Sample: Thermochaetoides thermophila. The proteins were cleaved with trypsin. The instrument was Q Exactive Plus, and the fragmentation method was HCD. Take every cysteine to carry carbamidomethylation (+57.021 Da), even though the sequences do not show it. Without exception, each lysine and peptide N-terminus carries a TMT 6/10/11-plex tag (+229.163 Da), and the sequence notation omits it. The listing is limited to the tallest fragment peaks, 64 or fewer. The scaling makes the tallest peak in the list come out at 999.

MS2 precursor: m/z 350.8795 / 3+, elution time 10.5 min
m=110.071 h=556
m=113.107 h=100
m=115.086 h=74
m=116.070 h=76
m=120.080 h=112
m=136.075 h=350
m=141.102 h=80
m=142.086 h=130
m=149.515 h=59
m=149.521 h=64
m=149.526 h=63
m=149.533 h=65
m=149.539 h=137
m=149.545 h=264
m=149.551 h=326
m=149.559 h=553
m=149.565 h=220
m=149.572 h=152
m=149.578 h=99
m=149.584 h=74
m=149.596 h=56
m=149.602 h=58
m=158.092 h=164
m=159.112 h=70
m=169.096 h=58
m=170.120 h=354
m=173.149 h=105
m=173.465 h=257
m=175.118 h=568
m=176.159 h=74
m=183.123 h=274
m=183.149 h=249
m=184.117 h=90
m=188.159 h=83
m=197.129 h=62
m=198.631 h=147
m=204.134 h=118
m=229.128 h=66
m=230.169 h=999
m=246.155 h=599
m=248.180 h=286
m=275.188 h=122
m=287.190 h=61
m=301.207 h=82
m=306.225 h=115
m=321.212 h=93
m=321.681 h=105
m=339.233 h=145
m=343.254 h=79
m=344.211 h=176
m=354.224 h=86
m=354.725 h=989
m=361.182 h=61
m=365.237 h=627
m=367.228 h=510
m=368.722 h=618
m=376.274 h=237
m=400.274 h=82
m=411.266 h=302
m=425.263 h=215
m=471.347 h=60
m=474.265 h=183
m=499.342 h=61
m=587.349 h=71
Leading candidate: HPILDAR, confident, 99%
Modified residues: only the fixed ones
Chemical formula: C44[13C]4H80N13[15N]O12
Explained intensity: 30%
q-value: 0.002
Source protein: EKC/KEOPS complex subunit BUD32 (CTHT_0051010, G0SD98)
Protein positions: 60-66
Organism: Chaetomium thermophilum
Measured neutral mass: 1049.617 Da
Order not shown by the fragments: none
Peak annotations:
m=110.071 h=556 imm. H
m=113.107 h=100 unknown
m=115.086 h=74 unknown
m=116.070 h=76 unknown
m=120.080 h=112 unknown
m=136.075 h=350 unknown
m=141.102 h=80 unknown
m=142.086 h=130 unknown
m=149.515 h=59 unknown
m=149.521 h=64 unknown
m=149.526 h=63 unknown
m=149.533 h=65 unknown
m=149.539 h=137 unknown
m=149.545 h=264 unknown
m=149.551 h=326 unknown
m=149.559 h=553 unknown
m=149.565 h=220 unknown
m=149.572 h=152 unknown
m=149.578 h=99 unknown
m=149.584 h=74 unknown
m=149.596 h=56 unknown
m=149.602 h=58 unknown
m=158.092 h=164 y1-17
m=159.112 h=70 unknown
m=169.096 h=58 unknown
m=170.120 h=354 unknown
m=173.149 h=105 unknown
m=173.465 h=257 unknown
m=175.118 h=568 y1
m=176.159 h=74 unknown
m=183.123 h=274 unknown
m=183.149 h=249 unknown
m=184.117 h=90 b1(2+)
m=188.159 h=83 unknown
m=197.129 h=62 unknown
m=198.631 h=147 unknown
m=204.134 h=118 unknown
m=229.128 h=66 y2-17
m=230.169 h=999 intact tag
m=246.155 h=599 y2
m=248.180 h=286 unknown
m=275.188 h=122 unknown
m=287.190 h=61 unknown
m=301.207 h=82 unknown
m=306.225 h=115 unknown
m=321.212 h=93 unknown
m=321.681 h=105 unknown
m=339.233 h=145 a1
m=343.254 h=79 unknown
m=344.211 h=176 unknown
m=354.224 h=86 unknown
m=354.725 h=989 unknown
m=361.182 h=61 y3
m=365.237 h=627 unknown
m=367.228 h=510 b1
m=368.722 h=618 unknown
m=376.274 h=237 unknown
m=400.274 h=82 unknown
m=411.266 h=302 unknown
m=425.263 h=215 unknown
m=471.347 h=60 unknown
m=474.265 h=183 y4
m=499.342 h=61 unknown
m=587.349 h=71 y5